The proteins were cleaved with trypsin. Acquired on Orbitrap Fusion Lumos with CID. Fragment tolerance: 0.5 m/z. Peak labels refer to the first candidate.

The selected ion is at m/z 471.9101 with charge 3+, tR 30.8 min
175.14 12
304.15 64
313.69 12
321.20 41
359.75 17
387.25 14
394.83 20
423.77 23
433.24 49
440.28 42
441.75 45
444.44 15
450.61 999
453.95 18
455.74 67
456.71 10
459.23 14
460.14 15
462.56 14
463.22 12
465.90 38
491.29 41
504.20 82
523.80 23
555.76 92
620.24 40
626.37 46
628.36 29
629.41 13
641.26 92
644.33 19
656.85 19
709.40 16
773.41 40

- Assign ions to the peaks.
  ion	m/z
y2	304.15
y3	433.24
y4	504.20
y5	641.26
y5 2+	321.20
b2	440.28
b3	626.37
b4	773.41
b5 2+	455.74
b6 2+	491.29
b7 2+	555.76
b8 2+	620.24
parent-H2O 3+	465.90

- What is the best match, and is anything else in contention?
  [TMT6plex]-PIWM[Oxidation]HAEER, very high

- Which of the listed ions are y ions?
  y2, y3, y4 and y5.

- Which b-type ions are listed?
  b2, b3, b4, b5, b6, b7 and b8.

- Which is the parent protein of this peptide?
  Kinesin light chain 1 (KLC1, Q07866), residues 425 to 433; the same sequence is also encoded elsewhere (other genes: 2).

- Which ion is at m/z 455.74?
  The annotation at m/z 455.74 is b5 2+, which stands for the first 5 residues (PIWMH), charge 2+.